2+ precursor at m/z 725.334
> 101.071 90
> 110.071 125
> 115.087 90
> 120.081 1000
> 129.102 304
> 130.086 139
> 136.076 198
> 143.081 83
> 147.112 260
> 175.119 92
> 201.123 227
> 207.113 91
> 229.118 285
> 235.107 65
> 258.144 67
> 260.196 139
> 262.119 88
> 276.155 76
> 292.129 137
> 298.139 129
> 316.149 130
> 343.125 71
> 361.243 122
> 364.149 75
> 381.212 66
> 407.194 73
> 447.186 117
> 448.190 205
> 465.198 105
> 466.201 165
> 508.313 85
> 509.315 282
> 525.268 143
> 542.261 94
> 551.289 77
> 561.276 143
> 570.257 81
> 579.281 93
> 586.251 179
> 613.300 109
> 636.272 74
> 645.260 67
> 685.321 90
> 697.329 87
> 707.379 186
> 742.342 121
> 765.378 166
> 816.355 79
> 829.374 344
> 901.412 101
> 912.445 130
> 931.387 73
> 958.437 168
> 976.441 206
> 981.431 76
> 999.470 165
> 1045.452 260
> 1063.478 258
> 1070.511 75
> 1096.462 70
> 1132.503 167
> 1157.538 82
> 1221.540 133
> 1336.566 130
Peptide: IDSASFSEATM[+15.9949]FK (99%)
Modifications: oxidation on M11
Monoisotopic mass: 1448.6493 Da
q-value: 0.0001
Organism: Vibrio cholerae
Observed mass: 1448.653 Da
Assignments: 120.081 -> Imm-F | 129.102 -> y_1-H2O | 130.086 -> y_1-NH3 | 147.112 -> y_1 | 201.123 -> a_2 | 207.113 -> internal-SF-CO | 229.118 -> b_2 | 235.107 -> internal-SF | 298.139 -> b_3-H2O | 316.149 -> b_3 | 364.149 -> internal-FSE | 542.261 -> y_4 | 613.300 -> y_5 | 742.342 -> y_6 | 765.378 -> y_7-CH4SO | 829.374 -> y_7 | 912.445 -> y_8-CH4SO | 958.437 -> y_8-H2O | 976.441 -> y_8 | 999.470 -> y_9-CH4SO | 1063.478 -> y_9 | 1070.511 -> y_10-CH4SO | 1157.538 -> y_11-CH4SO | 1221.540 -> y_11 | 1336.566 -> y_12

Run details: Biological source: Vibrio cholerae O1 biovar El Tor str. N16961. Sample conditions: material: cell lysate immunoprecipitate; genotype: wild type with empty vector control; treatment: anti-FLAG pull-down; medium: LB; time: mid-log phase. Digestion: trypsin. Instrument used: Q Exactive Plus. Fragmentation used: HCD.